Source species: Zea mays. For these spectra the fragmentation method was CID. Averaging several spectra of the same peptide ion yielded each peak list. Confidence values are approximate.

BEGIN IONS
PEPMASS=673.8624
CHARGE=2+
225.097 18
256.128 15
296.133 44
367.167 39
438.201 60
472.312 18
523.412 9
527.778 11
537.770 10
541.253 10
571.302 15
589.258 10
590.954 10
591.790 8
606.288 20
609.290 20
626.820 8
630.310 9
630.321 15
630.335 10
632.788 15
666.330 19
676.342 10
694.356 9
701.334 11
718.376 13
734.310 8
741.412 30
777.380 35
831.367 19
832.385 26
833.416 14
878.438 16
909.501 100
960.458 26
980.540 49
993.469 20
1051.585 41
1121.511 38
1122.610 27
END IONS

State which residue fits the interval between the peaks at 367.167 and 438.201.
Measured gap 71.034 versus residue mass 71.037: a match to alanine (A).

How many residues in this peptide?
14 residues in total.

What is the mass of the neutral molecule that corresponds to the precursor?
It is 1345.710 Da, since (m/z − 1.00728) × 2 gives that value.

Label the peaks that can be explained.
472.312 [y4], 741.412 [y7], 909.501 [y9], 980.540 [y10], 1051.585 [y11], 1122.610 [y12], 630.335 [y13++], 225.097 [b2], 296.133 [b3], 367.167 [b4], 438.201 [b5], 606.288 [b7]

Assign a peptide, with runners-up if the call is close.
SHAAAPAPGDLAIR
Confidence: high